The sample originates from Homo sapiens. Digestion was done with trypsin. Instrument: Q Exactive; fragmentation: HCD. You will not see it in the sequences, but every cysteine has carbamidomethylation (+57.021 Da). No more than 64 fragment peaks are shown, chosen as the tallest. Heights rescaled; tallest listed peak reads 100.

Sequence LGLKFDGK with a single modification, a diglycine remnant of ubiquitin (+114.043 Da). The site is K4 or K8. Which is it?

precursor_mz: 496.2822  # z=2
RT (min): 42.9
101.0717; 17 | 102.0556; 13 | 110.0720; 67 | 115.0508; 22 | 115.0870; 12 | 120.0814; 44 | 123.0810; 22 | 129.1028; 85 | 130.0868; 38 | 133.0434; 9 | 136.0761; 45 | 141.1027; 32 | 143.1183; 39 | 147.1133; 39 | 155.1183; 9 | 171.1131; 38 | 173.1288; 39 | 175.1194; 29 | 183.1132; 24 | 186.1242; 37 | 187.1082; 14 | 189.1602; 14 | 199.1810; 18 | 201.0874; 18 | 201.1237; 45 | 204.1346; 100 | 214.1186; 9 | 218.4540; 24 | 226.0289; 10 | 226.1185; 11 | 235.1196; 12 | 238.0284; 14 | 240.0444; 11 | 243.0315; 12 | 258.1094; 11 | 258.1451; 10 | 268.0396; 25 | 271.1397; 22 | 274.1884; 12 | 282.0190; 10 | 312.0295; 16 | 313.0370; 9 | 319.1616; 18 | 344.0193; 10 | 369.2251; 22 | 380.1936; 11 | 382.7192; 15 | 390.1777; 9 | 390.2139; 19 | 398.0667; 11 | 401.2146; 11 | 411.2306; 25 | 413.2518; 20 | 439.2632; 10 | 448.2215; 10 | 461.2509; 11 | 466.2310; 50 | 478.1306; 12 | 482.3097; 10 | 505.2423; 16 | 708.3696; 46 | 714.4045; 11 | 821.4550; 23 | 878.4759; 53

Site: K4. Peptide: LGLK(+114.04)FDGK. The observation of y1 at 147.1133, y2 at 204.1346 and y4 at 466.2310 is consistent with K4 and inconsistent with K8.

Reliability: 0.99
Fragment matches:
y1	147.1133
y2	204.1346
y3	319.1616
y4	466.2310
y5	708.3696
y6	821.4550
y6^2	411.2306
y7	878.4759
b2	171.1131
y1-H2O	129.1028
y1-NH3	130.0868
y2-H2O	186.1242
y2-NH3	187.1082
y4-H2O	448.2215
a2	143.1183
internal GLK(+114.04)	413.2518
internal K(+114.04)FD	505.2423
imm(F)	120.0814